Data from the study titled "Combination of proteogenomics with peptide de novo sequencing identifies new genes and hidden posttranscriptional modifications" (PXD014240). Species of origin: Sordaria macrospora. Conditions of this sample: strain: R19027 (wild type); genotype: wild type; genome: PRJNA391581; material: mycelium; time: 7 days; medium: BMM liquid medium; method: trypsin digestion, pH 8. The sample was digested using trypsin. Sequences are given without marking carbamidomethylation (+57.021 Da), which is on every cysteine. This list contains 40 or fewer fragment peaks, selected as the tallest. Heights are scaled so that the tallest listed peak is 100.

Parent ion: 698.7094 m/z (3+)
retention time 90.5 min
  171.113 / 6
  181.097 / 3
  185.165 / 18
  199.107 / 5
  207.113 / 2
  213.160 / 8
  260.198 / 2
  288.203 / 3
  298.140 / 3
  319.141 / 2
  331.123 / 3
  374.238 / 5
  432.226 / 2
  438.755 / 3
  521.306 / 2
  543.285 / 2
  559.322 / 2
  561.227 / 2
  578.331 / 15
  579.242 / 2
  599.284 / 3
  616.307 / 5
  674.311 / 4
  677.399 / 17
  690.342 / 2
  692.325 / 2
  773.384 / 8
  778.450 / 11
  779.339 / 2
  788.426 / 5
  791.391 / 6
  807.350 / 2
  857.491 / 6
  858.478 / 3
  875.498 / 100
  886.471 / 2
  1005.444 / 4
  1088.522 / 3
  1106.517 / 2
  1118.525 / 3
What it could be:
* VISGGEFTLDSIPTVGFNLK: 0.99
Chemical formula: C96H152N22O30; Calculated mass: 2093.1045 Da; Precursor error: +0.9 ppm; Intensity explained: 85%; Protein match: ADP-ribosylation factor family protein (SMACR_04918, A0A8S8ZPC8); Position in protein: 39-58; Residues the ladder does not order: V1-I2, S3-E6, L9-S11, L19-K20
Peaks accounted for: {"int. PT-CO": 171.113, "int. PT-H2O": 181.097, "a2": 185.165, "int. PT": 199.107, "b2": 213.160, "y2": 260.198, "int. GFN": 319.141, "int. SGGE": 331.123, "y3": 374.238, "int. GFNL": 432.226, "y4": 521.306, "b6": 543.285, "y5": 578.331, "int. PTVGFN": 616.307, "y6": 677.399, "b7": 690.342, "b8-H2O": 773.384, "y7": 778.450, "b8": 791.391, "y8-H2O": 857.491, "y8-NH3": 858.478, "y8": 875.498, "b9-H2O": 886.471, "b11-H2O": 1088.522, "b11": 1106.517}